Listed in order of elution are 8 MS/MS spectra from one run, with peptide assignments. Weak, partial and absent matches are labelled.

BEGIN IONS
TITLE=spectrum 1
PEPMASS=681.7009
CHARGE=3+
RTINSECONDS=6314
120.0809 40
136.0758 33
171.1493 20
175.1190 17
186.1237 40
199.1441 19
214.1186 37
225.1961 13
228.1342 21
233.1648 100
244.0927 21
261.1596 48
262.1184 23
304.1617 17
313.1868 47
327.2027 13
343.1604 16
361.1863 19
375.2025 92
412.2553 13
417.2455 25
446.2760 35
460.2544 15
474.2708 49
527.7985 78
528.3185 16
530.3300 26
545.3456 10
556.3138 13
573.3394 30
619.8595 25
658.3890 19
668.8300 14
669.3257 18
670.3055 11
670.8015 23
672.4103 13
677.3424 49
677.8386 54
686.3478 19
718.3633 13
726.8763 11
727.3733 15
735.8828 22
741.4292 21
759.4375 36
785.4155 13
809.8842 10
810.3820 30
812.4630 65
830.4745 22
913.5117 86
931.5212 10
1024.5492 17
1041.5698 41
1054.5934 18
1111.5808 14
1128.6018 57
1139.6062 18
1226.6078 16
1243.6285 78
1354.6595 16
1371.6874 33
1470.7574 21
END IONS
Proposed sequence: unknown
Neutral mass: 2042.081 Da

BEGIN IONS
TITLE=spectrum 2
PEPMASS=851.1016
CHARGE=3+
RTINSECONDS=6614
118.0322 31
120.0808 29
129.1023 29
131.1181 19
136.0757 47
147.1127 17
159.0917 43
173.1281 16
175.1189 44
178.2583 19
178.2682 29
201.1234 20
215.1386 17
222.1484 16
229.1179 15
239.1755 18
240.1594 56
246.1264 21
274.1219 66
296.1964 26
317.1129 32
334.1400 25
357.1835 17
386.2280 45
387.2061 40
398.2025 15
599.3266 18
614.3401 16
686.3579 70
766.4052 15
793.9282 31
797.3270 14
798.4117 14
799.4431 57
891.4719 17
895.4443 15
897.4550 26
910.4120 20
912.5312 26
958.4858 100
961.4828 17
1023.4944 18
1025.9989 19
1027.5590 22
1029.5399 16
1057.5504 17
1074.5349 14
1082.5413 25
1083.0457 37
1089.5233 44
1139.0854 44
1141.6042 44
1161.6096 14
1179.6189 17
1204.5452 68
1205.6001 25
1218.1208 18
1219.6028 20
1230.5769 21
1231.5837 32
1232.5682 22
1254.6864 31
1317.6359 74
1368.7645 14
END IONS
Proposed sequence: LC(+57.02)LIEEC(+57.02)HQILNDLLSSSHLR with an M+1 precursor
Reliability: high, 99%
Bonds covered: 12 of 20
Neutral mass: 2550.283 Da (M+1 peak)
Fragment ions: 175.12 = y1, 246.13 = a2, 274.12 = b2, 387.21 = b3, 599.33 = y5, 686.36 = y6, 799.44 = y7, 912.53 = y8, 961.48 = y16++, 1026.00 = y17++, 1027.56 = y9, 1082.54 = y18++, 1083.05 = y18++ isotope, 1139.09 = y19++, 1141.60 = y10, 1254.69 = y11

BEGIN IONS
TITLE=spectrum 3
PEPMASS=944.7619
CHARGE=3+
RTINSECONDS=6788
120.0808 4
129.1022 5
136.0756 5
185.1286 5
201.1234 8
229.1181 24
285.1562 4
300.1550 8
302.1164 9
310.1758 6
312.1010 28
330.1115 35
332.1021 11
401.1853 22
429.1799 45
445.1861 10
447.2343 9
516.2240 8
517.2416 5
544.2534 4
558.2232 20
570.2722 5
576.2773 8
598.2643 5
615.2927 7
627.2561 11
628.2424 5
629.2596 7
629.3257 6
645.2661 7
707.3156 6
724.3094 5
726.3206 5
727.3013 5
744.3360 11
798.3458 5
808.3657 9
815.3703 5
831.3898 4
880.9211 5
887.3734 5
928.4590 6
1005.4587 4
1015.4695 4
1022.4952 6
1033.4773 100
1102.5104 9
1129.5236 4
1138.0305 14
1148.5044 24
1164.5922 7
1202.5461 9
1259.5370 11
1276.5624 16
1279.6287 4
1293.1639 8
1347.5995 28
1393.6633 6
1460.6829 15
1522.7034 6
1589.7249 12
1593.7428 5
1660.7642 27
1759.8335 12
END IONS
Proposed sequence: C(+39.99)SVVEAC(+57.02)GNIVAELAQDPQTMEHYK
Reliability: medium, 70%
Neutral mass: 2831.264 Da
Fragment ions: 129.10 = y1-H2O, 136.08 = immonium Y, 185.13 = int LA, 201.12 = int VE-CO, 229.12 = int VE, 285.16 = int GNI, 300.16 = int VEA, 302.12 = a3, 310.18 = y2, 312.10 = b3-H2O, 330.11 = b3, 332.10 = int C(+57.02)GN, 401.19 = a4, 429.18 = b4, 445.19 = int C(+57.02)GNI, 447.23 = y3, 517.24 = y8++, 558.22 = b5, 576.28 = y4, 629.26 = b6, 707.32 = y5, 724.31 = int PQTMEH, 808.37 = y6, 1015.47 = y8-H2O, 1022.50 = y18++, 1033.48 = y8, 1102.51 = y19++, 1129.52 = y20-NH3++, 1138.03 = y20++, 1148.50 = y9, 1202.55 = y21++, 1259.54 = y10-NH3, 1276.56 = y10, 1347.60 = y11, 1460.68 = y12, 1589.72 = y13, 1660.76 = y14, 1759.83 = y15

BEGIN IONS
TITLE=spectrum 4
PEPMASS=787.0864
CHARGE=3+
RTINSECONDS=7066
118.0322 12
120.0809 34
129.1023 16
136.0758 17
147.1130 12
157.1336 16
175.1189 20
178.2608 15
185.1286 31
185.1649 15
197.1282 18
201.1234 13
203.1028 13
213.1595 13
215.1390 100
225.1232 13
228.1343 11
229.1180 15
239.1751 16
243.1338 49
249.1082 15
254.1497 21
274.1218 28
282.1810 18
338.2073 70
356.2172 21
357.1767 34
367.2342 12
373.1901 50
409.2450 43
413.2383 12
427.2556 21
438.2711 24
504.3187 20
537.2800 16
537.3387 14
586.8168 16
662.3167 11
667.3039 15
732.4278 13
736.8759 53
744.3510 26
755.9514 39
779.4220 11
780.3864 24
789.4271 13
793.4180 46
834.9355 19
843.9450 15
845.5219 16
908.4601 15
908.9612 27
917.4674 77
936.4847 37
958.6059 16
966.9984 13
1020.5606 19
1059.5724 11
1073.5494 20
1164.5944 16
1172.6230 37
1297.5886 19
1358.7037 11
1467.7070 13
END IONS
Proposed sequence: EILAVPGVIAVHDFHVWNLTE
Reliability: fairly high, 90%
Precursor error: +0.1 ppm
Bonds covered: 8 of 20
Neutral mass: 2358.237 Da
Fragment ions: 120.08 = immonium F, 215.14 = a2, 225.12 = b2-H2O, 243.13 = b2, 249.11 = y2, 254.15 = int VPG, 338.21 = b3-H2O, 356.22 = b3, 367.23 = int PGVI, 409.25 = b4-H2O, 427.26 = b4, 438.27 = int PGVIA, 537.34 = int PGVIAV, 662.32 = y5, 744.35 = y6-NH3, 908.46 = y16-H2O++, 908.96 = y16-NH3++, 917.47 = y16++, 967.00 = y17++, 1297.59 = y10, 1467.71 = y12

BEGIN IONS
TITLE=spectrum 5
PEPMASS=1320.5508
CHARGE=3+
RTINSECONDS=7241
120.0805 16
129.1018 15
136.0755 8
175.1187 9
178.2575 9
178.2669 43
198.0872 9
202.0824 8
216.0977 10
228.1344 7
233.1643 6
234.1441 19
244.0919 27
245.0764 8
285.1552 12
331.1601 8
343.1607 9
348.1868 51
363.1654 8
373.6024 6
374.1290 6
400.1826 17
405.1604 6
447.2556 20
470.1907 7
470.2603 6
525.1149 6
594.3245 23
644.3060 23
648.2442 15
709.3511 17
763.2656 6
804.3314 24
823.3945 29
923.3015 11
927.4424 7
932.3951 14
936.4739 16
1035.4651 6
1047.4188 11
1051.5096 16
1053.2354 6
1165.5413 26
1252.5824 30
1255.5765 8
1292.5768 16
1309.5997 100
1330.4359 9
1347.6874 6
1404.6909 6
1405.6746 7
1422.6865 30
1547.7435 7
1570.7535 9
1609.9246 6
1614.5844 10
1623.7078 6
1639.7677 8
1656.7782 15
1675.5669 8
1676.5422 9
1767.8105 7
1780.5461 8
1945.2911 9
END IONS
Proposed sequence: GVQDPFC(+57.02)QDC(+57.02)DYEDETDVQSFLGSNDLNDFVNSK with an M+2 precursor
Reliability: high, 99%
Bonds covered: 20 of 33
Neutral mass: 3958.631 Da (M+2 peak)
Fragment ions: 120.08 = immonium F, 129.10 = a2, 136.08 = immonium Y, 198.09 = int QS-H2O, 202.08 = int SN, 216.10 = int QS, 228.13 = int VQ, 234.14 = y2, 244.09 = int QD, 245.08 = int ED, 285.16 = b3, 331.16 = y3-NH3, 343.16 = int VQD, 348.19 = y3, 363.17 = int QSF, 374.13 = int GSND, 400.18 = b4, 405.16 = int PFC(+57.02), 447.26 = y4, 594.32 = y5, 644.31 = b6, 648.24 = int PFC(+57.02)QD, 709.35 = y6, 804.33 = b7, 823.39 = y7, 932.40 = b8, 936.47 = y8, 1047.42 = b9, 1051.51 = y9, 1165.54 = y10, 1252.58 = y11, 1292.58 = y12-NH3, 1309.60 = y12, 1422.69 = y13, 1614.58 = b13, 1639.77 = y15-NH3, 1656.78 = y15, 1767.81 = y16-NH3

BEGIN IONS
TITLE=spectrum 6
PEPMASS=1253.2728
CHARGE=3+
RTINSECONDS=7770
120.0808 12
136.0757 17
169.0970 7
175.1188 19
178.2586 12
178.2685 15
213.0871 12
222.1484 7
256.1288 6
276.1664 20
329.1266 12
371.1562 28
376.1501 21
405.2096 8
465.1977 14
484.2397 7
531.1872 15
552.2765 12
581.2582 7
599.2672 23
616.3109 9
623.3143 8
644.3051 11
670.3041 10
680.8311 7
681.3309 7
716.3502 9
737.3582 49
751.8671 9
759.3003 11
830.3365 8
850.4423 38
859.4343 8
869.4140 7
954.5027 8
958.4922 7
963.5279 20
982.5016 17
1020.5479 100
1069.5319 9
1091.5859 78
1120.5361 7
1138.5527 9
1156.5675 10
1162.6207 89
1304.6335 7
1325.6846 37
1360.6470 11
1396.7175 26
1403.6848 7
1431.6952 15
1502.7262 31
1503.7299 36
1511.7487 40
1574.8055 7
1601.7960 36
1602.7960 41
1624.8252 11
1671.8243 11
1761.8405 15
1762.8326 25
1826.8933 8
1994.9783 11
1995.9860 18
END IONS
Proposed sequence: YTIEHPQLSSFGAAVC(+57.02)PASDIDAYAAGLINAFETR with an M+2 precursor
Reliability: high, 99%
Bonds covered: 26 of 34
Neutral mass: 3756.797 Da (M+2 peak)
Fragment ions: 120.08 = immonium F, 136.08 = immonium Y, 169.10 = int PA, 175.12 = y1, 256.13 = int PAS, 276.17 = y2, 329.13 = int C(+57.02)PA, 371.16 = int PASD, 405.21 = y3, 484.24 = int PASDI, 552.28 = y4, 599.27 = int PASDID, 616.31 = a5, 623.31 = y5, 644.31 = b5, 680.83 = b12++, 681.33 = b12++ isotope, 716.35 = b13++, 737.36 = y6, 751.87 = b14++, 850.44 = y7, 869.41 = b7, 954.50 = a8, 963.53 = y8, 982.50 = b8, 1020.55 = y9, 1069.53 = b9, 1091.59 = y10, 1138.55 = b10-H2O, 1156.57 = b10, 1162.62 = y11, 1325.68 = y12, 1360.65 = b12, 1396.72 = y13, 1431.70 = b13, 1502.73 = b14, 1503.73 = b14 isotope, 1511.75 = y14, 1601.80 = b15, 1602.80 = b15 isotope, 1624.83 = y15, 1761.84 = b16, 1762.83 = b16 isotope, 1826.89 = y17, 1994.98 = y19, 1995.99 = y19 isotope

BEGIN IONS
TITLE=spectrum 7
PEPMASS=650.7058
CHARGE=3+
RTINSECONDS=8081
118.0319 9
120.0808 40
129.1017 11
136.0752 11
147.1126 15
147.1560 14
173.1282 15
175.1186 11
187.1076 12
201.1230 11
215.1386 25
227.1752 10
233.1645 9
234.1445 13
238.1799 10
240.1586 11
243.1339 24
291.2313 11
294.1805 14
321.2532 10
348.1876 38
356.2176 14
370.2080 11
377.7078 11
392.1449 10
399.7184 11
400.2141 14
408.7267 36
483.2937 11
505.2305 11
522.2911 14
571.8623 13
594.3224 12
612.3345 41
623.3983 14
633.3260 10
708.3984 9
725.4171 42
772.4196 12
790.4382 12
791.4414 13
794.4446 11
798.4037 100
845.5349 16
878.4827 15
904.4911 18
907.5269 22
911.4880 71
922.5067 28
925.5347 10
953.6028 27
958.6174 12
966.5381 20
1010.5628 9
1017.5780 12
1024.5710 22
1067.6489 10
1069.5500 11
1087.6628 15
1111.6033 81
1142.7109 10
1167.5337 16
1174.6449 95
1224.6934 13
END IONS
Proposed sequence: LELAGQLISLLFEDLFK with an M+1 precursor
Reliability: high, 99%
Bonds covered: 11 of 16
Neutral mass: 1949.096 Da (M+1 peak)
Fragment ions: 120.08 = immonium F, 129.10 = y1-H2O, 147.11 = y1, 173.13 = int IS-CO, 201.12 = int IS, 215.14 = a2, 227.18 = int LI, 243.13 = b2, 294.18 = y2, 356.22 = b3, 370.21 = int LAGQ, 392.14 = int FED, 505.23 = int LFED, 522.29 = y4, 594.32 = b6-H2O, 612.33 = b6, 633.33 = y5-H2O, 708.40 = b7-NH3, 725.42 = b7, 798.40 = y6, 907.53 = b9-H2O, 911.49 = y7, 925.53 = b9, 1024.57 = y8, 1111.60 = y9, 1224.69 = y10

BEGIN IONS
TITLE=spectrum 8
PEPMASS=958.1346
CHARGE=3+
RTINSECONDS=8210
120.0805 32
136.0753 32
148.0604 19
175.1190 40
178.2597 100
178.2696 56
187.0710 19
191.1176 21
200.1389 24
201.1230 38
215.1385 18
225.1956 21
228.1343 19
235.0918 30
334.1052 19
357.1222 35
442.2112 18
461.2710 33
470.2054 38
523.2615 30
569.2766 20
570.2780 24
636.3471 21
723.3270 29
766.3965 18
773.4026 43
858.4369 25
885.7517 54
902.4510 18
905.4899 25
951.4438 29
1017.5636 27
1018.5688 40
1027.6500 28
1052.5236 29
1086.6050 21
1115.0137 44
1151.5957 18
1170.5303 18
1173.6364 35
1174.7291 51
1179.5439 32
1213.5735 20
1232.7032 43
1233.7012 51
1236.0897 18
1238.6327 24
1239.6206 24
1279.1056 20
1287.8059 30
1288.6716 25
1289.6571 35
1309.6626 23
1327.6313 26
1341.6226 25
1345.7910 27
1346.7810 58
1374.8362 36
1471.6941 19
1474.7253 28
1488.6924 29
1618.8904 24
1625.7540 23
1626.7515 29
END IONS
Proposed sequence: AFPSLQSC(+57.02)SVAVHFQYVIDESSGTSR
Reliability: fairly high, 90%
Precursor error: +11.2 ppm
Bonds covered: 10 of 25
Neutral mass: 2871.382 Da
Fragment ions: 120.08 = immonium F, 136.08 = immonium Y, 175.12 = y1, 191.12 = a2, 723.33 = y7, 951.44 = y9, 1115.01 = y20++, 1170.53 = y21-NH3++, 1213.57 = y11, 1279.11 = y23++, 1327.63 = y24++, 1341.62 = y12, 1488.69 = y13, 1625.75 = y14, 1626.75 = y14 isotope

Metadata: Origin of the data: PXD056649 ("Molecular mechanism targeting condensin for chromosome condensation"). Organism of origin: Saccharomyces cerevisiae. Crosslinking mass spectrometry of recombinant budding yeast proteins to map how the shugoshin Sgo1 binds the condensin subunit Ycg1. Full-length Sgo1 with the condensin holo-complex, and an Sgo1 fragment (350-590) with a Ycg1-Brn1 subcomplex, were crosslinked with BS3 or EDC and the crosslinked bands were digested and analysed. Sample conditions: material: recombinant full-length Sgo1 with condensin holo-complex; treatment: BS3 crosslinking; extract: gel band, GluC then trypsin digest. Proteolysis: trypsin. Instrument of acquisition: Orbitrap Fusion Lumos.